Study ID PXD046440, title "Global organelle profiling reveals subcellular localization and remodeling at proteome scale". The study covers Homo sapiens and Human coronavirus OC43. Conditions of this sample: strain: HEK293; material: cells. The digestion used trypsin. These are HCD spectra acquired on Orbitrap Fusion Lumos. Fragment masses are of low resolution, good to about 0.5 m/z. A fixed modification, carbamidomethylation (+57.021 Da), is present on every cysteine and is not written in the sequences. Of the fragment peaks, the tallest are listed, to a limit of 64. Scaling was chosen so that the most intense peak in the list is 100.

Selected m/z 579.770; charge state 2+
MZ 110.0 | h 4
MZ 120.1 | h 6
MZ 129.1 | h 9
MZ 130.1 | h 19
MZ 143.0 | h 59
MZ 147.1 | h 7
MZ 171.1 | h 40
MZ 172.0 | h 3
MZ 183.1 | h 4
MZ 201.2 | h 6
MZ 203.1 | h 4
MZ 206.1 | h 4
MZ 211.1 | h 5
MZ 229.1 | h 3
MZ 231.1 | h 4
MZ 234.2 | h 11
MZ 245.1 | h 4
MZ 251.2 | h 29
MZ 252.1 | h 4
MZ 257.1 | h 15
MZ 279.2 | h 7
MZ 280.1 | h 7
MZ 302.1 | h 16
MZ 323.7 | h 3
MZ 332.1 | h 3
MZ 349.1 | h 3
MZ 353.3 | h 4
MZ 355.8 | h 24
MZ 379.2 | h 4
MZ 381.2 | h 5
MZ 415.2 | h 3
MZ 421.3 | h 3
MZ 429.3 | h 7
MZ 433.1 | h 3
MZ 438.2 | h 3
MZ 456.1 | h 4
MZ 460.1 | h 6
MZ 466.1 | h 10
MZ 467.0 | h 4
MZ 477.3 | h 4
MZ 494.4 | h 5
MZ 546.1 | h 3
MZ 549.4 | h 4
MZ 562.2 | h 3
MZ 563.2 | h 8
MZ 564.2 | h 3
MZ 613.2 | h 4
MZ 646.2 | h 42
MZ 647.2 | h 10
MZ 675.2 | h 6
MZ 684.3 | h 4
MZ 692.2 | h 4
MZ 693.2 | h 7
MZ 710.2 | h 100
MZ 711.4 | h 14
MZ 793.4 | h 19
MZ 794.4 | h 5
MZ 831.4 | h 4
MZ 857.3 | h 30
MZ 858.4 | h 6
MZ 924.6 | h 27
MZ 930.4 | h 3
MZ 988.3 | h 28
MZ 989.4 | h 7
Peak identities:
120.1 → imm F
129.1 → y1-H2O
130.1 → y1-NH3
143.0 → a2
147.1 → y1
171.1 → b2
302.1 → b3
355.8 → y6 2+
379.2 → y3
421.3 → a4
466.1 → y4
467.0 → y4 isotope
613.2 → y5
675.2 → b6-H2O
692.2 → y6-H2O
710.2 → y6
711.4 → y6 isotope
857.3 → y7
858.4 → y7 isotope
988.3 → y8
989.4 → y8 isotope
Call: AVMFPM[Oxidation]STMK
Certainty: almost certain
Mods: oxidation on M6
Protein: MAP7 domain-containing protein 3 (MAP7D3, Q8IWC1)
Species: Homo sapiens
Measured neutral mass: 1157.525 Da
Residues the ladder does not order: A1-V2, T8-M9